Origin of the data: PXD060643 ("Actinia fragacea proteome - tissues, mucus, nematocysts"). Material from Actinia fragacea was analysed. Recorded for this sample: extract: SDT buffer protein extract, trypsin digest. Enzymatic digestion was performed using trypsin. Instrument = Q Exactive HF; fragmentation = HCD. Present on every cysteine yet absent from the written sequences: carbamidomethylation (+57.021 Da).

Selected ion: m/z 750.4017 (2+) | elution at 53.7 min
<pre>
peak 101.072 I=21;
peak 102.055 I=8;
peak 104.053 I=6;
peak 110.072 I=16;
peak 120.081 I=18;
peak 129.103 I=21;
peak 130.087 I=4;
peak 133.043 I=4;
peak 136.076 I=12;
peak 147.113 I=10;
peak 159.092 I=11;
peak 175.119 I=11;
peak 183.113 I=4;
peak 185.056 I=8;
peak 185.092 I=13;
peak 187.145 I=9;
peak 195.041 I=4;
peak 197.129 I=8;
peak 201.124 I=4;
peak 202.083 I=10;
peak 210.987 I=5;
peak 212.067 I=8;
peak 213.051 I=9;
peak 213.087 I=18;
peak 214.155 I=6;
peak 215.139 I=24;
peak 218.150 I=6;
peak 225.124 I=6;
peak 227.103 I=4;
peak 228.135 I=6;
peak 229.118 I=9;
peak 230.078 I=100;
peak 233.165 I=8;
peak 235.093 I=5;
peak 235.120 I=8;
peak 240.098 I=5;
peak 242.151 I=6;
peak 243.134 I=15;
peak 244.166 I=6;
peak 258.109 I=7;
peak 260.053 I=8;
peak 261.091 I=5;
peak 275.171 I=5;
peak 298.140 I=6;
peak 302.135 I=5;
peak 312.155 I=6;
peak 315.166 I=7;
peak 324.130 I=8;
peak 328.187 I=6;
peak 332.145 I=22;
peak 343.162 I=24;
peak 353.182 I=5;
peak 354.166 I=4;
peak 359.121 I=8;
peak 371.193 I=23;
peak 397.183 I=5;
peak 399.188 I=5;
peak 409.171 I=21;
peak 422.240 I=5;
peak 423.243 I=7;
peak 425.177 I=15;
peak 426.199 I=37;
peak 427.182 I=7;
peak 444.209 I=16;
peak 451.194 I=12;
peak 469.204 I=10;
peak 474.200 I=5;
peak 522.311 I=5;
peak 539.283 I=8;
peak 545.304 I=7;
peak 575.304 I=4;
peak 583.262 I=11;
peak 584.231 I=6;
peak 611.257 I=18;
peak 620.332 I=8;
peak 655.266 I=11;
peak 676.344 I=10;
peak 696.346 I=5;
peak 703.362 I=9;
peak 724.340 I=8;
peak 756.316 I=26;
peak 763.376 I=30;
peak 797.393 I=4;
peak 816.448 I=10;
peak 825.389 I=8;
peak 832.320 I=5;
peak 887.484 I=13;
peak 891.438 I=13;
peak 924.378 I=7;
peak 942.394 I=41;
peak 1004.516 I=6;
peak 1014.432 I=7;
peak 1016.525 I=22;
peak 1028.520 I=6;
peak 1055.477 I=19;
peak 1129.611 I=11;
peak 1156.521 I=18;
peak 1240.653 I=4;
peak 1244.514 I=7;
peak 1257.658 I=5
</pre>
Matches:
1) LEQIEALQDEIAK (prob. 0.99)
Molecular formula: C65H110N16O24
Monoisotopic mass: 1498.7879 Da
Matched intensity: 21%
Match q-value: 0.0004
Source protein: Nesprin-1-like (LOC116308019, A0A6P8J3K3)
Location: 7719-7731
Residues whose order the peaks leave open: L1-E2, D9-I11
Peak annotations: immonium Q (101.07) | immonium E (102.06) | y1-H2O+ (129.10) | y1-NH3+ (130.09) | y1+ (147.11) | y2-NH3+ (201.12) | a2+ (215.14) | y2+ (218.15) | b2-H2O+ (225.12) | b2+ (243.13) | b3-H2O+ (353.18) | b3-NH3+ (354.17) | b3+ (371.19) | y5+ (575.30) | y11-H2O++ (620.33) | y6+ (703.36) | y7+ (816.45) | y8+ (887.48) | y9+ (1016.53) | y10+ (1129.61) | y11-NH3+ (1240.65)